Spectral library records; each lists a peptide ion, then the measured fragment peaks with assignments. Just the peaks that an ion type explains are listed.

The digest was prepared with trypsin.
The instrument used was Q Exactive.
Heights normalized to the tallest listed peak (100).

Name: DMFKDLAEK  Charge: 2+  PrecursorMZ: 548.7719
84.045 (3) = immonium E-H2O
84.081 (15) = immonium K-NH3
86.097 (29) = immonium L/I
120.081 (100) = immonium F
129.102 (21) = y1-H2O
130.086 (9) = y1-NH3
147.113 (16) = y1
219.080 (8) = a2
247.075 (4) = b2
258.146 (4) = y2-H2O
347.192 (2) = y3
391.200 (2) = int FKD
460.276 (2) = y4
575.307 (7) = y5
703.400 (7) = y6
850.469 (59) = y7
How sure: firm, 99%